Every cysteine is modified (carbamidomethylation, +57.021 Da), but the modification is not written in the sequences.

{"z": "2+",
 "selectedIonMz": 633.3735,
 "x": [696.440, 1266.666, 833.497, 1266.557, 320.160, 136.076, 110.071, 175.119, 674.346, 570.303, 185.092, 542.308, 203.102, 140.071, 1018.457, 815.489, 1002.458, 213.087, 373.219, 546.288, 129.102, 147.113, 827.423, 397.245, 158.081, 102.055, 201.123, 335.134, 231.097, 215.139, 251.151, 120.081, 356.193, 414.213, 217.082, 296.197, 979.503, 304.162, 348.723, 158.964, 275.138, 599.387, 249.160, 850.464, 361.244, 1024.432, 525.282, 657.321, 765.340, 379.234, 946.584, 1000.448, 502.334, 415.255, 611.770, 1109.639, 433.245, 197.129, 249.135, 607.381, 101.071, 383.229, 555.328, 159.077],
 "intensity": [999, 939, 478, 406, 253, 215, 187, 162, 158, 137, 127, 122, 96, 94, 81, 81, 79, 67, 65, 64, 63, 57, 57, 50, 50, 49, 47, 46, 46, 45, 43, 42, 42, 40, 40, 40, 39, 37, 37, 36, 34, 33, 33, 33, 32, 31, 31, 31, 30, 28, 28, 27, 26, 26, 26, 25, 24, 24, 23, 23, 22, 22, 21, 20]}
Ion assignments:
  175.119 y1 +R
  373.219 y3 +PT
  599.387 y5 +II
  696.440 y6 +P
  348.723 y6^2
  833.497 y7 +H
  946.584 y8 +I
  1109.639 y9 +Y
  555.328 y9^2
  320.160 b3 +GVY
  433.245 b4 +I
  570.303 b5 +H
  356.193 y3-NH3
  815.489 y7-H2O
  129.102 a2
  542.308 a5
  251.151 int IH
  414.213 int YIH
  110.071 H immonium
  136.076 Y immonium
ID: GVYIHPIIPTR
Match confidence: almost certain
Mods: none
Formula: C60H96N16O14
Calculated mass: 1264.7292 Da
Error: +2.6 ppm
Explained intensity: 48%
Bond coverage: 7 of 10
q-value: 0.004
Protein: Uncharacterized protein (NCAV_1579, A0A2K5AT13)
Protein positions: 95-105
Taxon: Candidatus Nitrosocaldus
Measured neutral mass: 1264.732 Da
Specificity: one end was not made by the enzyme
Residues whose order the peaks leave open: G1-V2, P9-T10

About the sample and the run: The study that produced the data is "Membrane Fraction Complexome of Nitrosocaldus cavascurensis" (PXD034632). This one is from Candidatus Nitrosocaldus cavascurensis. Experimental condition: material: cell membrane fraction; medium: freshwater medium with 1 mM ammonium chloride and 1 mM pyruvate; setting: bioreactor batch culture at 68 °C, pH 7.0; extract: n-dodecyl-beta-D-maltoside solubilized membrane proteins, blue-native PAGE gel bands. The protease used was trypsin. Mass spectrometer used: Q Exactive HF. The software merged each recognised isotope cluster into one peak at charge 1.